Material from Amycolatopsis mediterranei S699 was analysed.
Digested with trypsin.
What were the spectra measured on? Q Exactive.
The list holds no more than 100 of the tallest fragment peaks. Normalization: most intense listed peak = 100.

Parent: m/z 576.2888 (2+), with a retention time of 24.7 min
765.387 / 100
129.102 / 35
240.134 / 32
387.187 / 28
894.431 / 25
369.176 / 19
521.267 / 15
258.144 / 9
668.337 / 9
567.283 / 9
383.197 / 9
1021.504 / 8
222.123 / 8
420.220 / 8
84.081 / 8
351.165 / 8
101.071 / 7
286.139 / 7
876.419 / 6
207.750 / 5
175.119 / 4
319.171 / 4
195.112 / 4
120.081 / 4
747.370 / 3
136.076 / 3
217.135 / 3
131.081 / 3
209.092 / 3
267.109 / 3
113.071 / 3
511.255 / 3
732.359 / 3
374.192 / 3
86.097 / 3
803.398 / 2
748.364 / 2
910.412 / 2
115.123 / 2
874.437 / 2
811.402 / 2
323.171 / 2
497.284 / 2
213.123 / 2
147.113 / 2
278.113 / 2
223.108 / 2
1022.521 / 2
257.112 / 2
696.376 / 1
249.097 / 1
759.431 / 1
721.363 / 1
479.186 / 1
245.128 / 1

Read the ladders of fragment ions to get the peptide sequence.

Precursor record: m/z 576.2888 | charge 2+ | neutral mass 1150.563 Da.

y ladder as read from the C-terminus, with water plus a proton (19.018) as the base:
y1 175.119: +156.101 = R
y3 319.171: +144.052 = perhaps G + S (order unknown)
y4 420.220: +101.049 = T
y5 521.267: +101.047 = T
y6 668.337: +147.070 = F
y7 765.387: +97.050 = P
y8 894.431: +129.044 = E
y9 1022.521: +128.090 = K
Subtract the last y ion from the whole peptide (MH+): 129.05 = E

We read the b series from the N-terminus, starting from a proton (1.007):
b2 258.144: +257.137 = perhaps E + K, or R + T (order unknown)
b3 387.187: +129.043 = E
b(n) 732.359: +345.172 = a gap (residues unknown)

Sequence with mass gaps: EKEPFTT(144.052 Da)R.

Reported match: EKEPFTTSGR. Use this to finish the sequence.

144.052 Da is SG, whose residues add up to 144.053.
Whole peptide: calculated 1150.562 Da, measured 1150.563.

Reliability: very high, 99%
Peaks accounted for: 175.119 -> y1, 319.171 -> y3, 420.220 -> y4, 521.267 -> y5, 668.337 -> y6, 765.387 -> y7, 383.197 -> y7 2+, 894.431 -> y8, 1022.521 -> y9, 258.144 -> b2, 387.187 -> b3, 732.359 -> b6, 747.370 -> y7-H2O, 748.364 -> y7-NH3, 374.192 -> y7-H2O 2+, 876.419 -> y8-H2O, 240.134 -> b2-H2O, 369.176 -> b3-H2O, 567.283 -> prec-H2O 2+, 217.135 -> internal-PF-CO, 245.128 -> internal-PF, 84.081 -> imm(K-NH3), 120.081 -> imm(F)